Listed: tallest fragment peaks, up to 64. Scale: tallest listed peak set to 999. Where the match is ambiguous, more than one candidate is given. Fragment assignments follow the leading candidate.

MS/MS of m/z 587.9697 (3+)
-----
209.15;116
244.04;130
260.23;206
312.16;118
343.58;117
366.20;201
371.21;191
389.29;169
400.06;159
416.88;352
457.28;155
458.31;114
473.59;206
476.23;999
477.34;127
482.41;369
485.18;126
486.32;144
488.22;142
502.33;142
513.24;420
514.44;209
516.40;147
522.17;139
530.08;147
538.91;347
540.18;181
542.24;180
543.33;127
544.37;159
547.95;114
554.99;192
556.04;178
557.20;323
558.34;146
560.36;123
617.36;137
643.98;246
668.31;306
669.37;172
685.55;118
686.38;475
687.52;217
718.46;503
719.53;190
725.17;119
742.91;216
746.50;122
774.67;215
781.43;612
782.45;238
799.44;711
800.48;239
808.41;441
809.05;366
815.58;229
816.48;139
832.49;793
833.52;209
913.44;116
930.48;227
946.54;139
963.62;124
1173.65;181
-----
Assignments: [(260.23, "y2"), (389.29, "y3"), (476.23, "y4"), (718.46, "y6"), (832.49, "y7"), (416.88, "y7++"), (963.62, "y8"), (482.41, "y8++"), (538.91, "y9++"), (725.17, "y12++"), (781.43, "y13++"), (557.20, "b5"), (686.38, "b6"), (799.44, "b7"), (930.48, "b8"), (1173.65, "b10"), (643.98, "b11++"), (808.41, "b14++"), (371.21, "y3-H2O"), (742.91, "b13-H2O++"), (668.31, "y11++ or b6-H2O"), (477.34, "y4 isotope"), (558.34, "b5 isotope"), (719.53, "y6 isotope"), (800.48, "b7 isotope"), (833.52, "y7 isotope")]
Sequences that fit:
#1 LSINEELMNELSEIK (0.99)
Modified residues: none | Calculated monoisotopic mass: 1760.8866 Da | Cleavages seen: 12 of 14 | Protein: Signal recognition particle protein (ffh, Q601Z1) | Organism: Mesomycoplasma hyopneumoniae | Observed mass: 1760.887 Da | Order not shown by the fragments: L1-S2, N4-E5

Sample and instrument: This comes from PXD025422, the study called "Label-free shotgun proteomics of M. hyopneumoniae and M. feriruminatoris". The study's record names Mesomycoplasma hyopneumoniae 232 and Mycoplasma feriruminatoris. Sample conditions: strain: 232; material: cells; medium: Hayflick medium without glucose with 0.5% sodium pyruvate; time: 48 h growth. Digestion of the proteins employed trypsin. Setup: LTQ Orbitrap Velos, CID. Fragment tolerance: 0.5 m/z.